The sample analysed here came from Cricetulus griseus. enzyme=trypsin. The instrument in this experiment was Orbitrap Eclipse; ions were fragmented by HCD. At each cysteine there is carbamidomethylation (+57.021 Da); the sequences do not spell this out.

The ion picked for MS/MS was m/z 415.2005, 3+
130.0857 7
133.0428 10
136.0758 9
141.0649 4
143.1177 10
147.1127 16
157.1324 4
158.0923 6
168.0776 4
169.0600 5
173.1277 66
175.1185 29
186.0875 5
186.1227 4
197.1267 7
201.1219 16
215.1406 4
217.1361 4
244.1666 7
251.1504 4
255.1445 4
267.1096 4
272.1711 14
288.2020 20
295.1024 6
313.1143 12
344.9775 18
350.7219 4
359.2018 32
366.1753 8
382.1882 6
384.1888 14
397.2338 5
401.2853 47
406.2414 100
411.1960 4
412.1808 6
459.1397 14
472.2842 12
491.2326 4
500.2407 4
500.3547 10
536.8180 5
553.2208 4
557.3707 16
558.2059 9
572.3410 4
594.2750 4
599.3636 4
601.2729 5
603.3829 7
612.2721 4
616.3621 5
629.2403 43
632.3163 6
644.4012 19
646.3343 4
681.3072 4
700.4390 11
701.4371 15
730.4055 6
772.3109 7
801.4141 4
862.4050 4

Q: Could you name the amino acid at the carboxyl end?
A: R (arginine).

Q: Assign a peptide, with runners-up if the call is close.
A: MIHTECISPR
Match probability: 99%

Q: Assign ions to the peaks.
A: 359.2018 (y_3) | 175.1185 (y_1) | 272.1711 (y_2) | 472.2842 (y_4) | 133.0428 (C(cam) immonium) | 772.3109 (b_6) | 158.0923 (y_1-NH3) | 632.3163 (y_5) | 382.1882 (b_3) | 500.2407 (y_8^2+) | 612.2721 (b_5) | 862.4050 (y_7) | 255.1445 (y_2-NH3) | 491.2326 (y_8-H2O^2+) | 217.1361 (a_2) | 594.2750 (b_5-H2O)

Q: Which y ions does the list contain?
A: y1, y2, y3, y4, y5, y7 and y8.

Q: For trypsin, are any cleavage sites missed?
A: No, none.

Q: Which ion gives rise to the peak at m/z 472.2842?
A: m/z 472.2842, ion y_4, the last 4 residues (ISPR), charge 1+.